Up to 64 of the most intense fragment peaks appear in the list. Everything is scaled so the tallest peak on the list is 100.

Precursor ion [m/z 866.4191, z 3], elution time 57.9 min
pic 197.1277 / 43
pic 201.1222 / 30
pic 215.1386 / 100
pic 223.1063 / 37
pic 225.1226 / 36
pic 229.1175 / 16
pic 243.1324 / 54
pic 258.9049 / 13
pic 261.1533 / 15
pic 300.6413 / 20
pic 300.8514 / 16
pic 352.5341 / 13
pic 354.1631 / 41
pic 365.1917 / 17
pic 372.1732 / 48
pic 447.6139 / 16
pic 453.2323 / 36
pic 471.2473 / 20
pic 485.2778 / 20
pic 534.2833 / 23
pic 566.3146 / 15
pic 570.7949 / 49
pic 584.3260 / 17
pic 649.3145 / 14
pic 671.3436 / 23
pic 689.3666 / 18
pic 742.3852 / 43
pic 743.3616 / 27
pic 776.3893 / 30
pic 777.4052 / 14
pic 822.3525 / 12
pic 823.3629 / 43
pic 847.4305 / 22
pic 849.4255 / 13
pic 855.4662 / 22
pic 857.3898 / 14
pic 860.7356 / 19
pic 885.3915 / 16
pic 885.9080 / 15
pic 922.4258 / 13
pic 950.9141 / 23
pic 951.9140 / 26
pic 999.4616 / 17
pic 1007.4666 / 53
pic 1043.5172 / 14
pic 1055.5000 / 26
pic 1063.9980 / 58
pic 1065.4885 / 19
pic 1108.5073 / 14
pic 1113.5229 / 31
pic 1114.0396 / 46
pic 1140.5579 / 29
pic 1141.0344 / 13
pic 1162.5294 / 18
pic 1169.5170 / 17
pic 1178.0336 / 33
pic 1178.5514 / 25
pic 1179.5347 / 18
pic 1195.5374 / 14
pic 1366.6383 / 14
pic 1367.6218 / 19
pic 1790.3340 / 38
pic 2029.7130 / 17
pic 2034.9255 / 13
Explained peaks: 201.1222 [internal EV-CO], 215.1386 [a_2], 225.1226 [b_2-H2O], 229.1175 [internal EV], 243.1324 [b_2], 354.1631 [b_3-H2O], 372.1732 [b_3], 453.2323 [b_4-H2O], 471.2473 [b_4], 534.2833 [y_5], 566.3146 [b_5-H2O], 584.3260 [b_5], 671.3436 [y_6], 742.3852 [y_7], 855.4662 [y_8], 860.7356 [precursor-NH3+++], 950.9141 [y_17++], 1007.4666 [y_18++], 1055.5000 [y_19-NH3++], 1063.9980 [y_19++], 1113.5229 [y_20++], 1140.5579 [y_11-H2O], 1178.0336 [y_21++]
Interpretation: ELEVLLM[Oxidation]CNKSYCAEIAHNVSSK
Assignment confidence: probable, 90%
Could also be: n/a
Mods: oxidation on M7
Matched intensity: 48%
From protein: Large ribosomal subunit protein eL32 (RPL32, P62910)
Location: 84-106
Precursor neutral mass: 2596.235 Da
Order not fixed by the main ion series: E1-L2, M7-E15, N19-K23

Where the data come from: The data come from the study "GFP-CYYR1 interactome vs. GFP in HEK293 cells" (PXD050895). Origin (species): Homo sapiens. Conditions of this sample: strain: HEK293; material: cell lysate; extract: GFP-Trap affinity pull-down. Protein digestion was performed with trypsin. Peptides were fragmented with HCD and the spectra were recorded on Q Exactive HF-X.